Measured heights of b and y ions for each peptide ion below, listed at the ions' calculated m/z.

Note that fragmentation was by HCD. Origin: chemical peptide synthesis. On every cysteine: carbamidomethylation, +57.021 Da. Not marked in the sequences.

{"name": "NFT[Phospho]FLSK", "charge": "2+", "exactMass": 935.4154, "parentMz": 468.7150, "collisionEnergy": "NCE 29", "mass_to_charge": [147.113, 234.145, 262.119, 347.229, 443.133, 494.297, 675.311, 822.380], "abundance": [470, 999, 170, 539, 120, 829, 160, 80], "label": ["y1", "y2", "b2", "y3", "b3", "y4", "y5", "y6"]}

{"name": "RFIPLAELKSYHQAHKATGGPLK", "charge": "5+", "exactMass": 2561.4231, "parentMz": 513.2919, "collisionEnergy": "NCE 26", "mass_to_charge": [147.113, 257.660, 304.177, 417.261, 454.769, 471.293, 485.942, 490.288, 498.932, 528.628, 541.630, 552.307, 554.317, 572.340, 579.325, 622.339, 627.398, 640.692, 643.377, 646.018, 664.371, 683.713, 698.435, 716.064, 728.409, 736.068, 747.894, 827.477], "abundance": [111, 259, 74, 888, 37, 74, 74, 74, 74, 74, 148, 111, 111, 111, 185, 259, 222, 111, 111, 999, 37, 148, 74, 74, 74, 74, 111, 74], "label": ["y1", "b4++", "b2", "b3", "y9++", "y5", "b12+++", "y10++", "y14+++", "b13+++", "y15+++", "b14+++", "y11++", "y6", "y16+++", "y17+++", "b5", "b16+++", "y7", "y18+++", "b17+++", "y19+++", "b6", "y20+++", "b12++", "b20+++", "y14++", "b7"]}

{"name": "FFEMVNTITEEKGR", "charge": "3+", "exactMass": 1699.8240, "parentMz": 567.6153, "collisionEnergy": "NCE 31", "mass_to_charge": [175.119, 232.140, 295.144, 360.235, 424.187, 467.254, 489.278, 524.275, 573.809, 618.321, 639.330, 703.851, 719.368, 777.385, 832.452, 933.500, 1047.543, 1146.611], "abundance": [240, 70, 350, 110, 170, 70, 180, 330, 300, 280, 310, 490, 999, 60, 450, 430, 609, 160], "label": ["y1", "y2", "b2", "y3", "b3", "y8++", "y4", "y9++", "y10++", "y5", "y11++", "y12++", "y6", "y13++", "y7", "y8", "y9", "y10"]}

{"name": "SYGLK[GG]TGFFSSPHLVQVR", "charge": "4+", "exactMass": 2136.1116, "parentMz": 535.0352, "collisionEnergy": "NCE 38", "mass_to_charge": [175.119, 251.103, 274.187, 308.124, 376.232, 402.246, 424.759, 468.275, 501.314, 511.791, 585.325, 614.398, 658.859, 687.370, 737.894, 751.457, 848.510, 935.542, 1022.574, 1169.643], "abundance": [440, 270, 70, 250, 639, 350, 749, 140, 739, 290, 350, 869, 90, 220, 220, 370, 999, 280, 480, 150], "label": ["y1", "b2", "y2", "b3", "y6++", "y3", "y7++", "y8++", "y4", "y9++", "y10++", "y5", "y11++", "y12++", "y13++", "y6", "y7", "y8", "y9", "y10"]}